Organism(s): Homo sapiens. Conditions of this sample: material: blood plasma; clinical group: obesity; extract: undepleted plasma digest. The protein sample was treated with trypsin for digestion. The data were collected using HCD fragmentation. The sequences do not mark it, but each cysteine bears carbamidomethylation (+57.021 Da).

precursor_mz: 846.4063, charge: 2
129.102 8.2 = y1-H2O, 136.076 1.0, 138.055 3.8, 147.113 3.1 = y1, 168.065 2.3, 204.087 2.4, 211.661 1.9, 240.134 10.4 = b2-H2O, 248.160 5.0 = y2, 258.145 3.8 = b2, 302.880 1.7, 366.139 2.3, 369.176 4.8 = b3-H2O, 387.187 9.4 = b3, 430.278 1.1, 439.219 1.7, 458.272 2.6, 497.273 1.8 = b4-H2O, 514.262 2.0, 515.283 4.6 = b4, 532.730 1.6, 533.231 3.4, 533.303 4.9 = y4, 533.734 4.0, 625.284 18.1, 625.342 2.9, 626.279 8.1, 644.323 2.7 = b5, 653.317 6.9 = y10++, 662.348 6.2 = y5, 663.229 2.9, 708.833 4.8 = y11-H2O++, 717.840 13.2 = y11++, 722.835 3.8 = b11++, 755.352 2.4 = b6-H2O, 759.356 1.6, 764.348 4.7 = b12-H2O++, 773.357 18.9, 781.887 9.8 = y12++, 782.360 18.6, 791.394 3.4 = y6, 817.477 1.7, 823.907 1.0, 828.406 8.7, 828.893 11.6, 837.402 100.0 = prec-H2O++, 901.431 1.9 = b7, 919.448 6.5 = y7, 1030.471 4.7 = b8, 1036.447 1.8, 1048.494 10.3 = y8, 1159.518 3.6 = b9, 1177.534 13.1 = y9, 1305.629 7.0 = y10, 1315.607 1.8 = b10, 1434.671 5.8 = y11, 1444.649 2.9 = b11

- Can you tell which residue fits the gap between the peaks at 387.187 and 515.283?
  The difference is 128.096, which corresponds to lysine (K), residue mass 128.095.

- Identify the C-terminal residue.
  It is lysine (K).

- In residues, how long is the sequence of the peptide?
  Length: 13 residues.

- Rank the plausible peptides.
  1. EKEKEEQEERETK, 99%

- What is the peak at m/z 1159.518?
  The peak at m/z 1159.518 is the ion b9, which here means the first 9 residues (EKEKEEQEE), charge 1+.

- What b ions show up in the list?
  b2, b3, b4, b5, b7, b8, b9, b10 and b11.

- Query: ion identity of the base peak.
  m/z 837.402 is assigned as prec-H2O++, that is, the whole peptide after loss of water.